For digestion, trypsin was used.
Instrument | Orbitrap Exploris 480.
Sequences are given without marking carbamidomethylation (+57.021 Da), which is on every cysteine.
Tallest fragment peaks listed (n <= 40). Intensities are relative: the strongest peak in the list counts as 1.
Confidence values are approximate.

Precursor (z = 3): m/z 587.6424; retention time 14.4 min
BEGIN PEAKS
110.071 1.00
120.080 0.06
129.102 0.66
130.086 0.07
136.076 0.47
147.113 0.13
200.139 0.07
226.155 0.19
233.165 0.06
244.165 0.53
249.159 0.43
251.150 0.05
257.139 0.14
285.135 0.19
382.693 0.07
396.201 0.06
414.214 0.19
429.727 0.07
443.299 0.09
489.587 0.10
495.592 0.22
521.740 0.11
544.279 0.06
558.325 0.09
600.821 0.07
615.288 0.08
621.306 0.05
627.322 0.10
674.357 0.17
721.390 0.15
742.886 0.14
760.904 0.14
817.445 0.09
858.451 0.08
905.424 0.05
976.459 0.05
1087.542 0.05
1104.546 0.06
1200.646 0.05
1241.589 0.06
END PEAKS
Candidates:
  YIHFLTQHYDAKPK (secure, 99%)
PTMs: none; Mass error: +0.4 ppm; Intensity explained: 84%; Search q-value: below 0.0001; Observed mass: 1759.905 Da; Order not shown by the fragments: Y1-I2, T6-Q7, A11-K12
Peak annotations:
  110.071 immonium H
  120.080 immonium F
  129.102 y1-H2O
  130.086 y1-NH3
  136.076 immonium Y
  147.113 y1
  200.139 internal AK
  226.155 y2-H2O
  244.165 y2
  249.159 a2
  251.150 internal IH
  257.139 internal HF-CO
  285.135 internal HF
  396.201 b3-H2O
  414.214 b3
  429.727 y7++
  443.299 y4
  495.592 y12+++
  544.279 y9++
  558.325 y5
  600.821 y10++
  674.357 b5
  721.390 y6
  742.886 y12++
  858.451 y7
  1087.542 y9
  1200.646 y10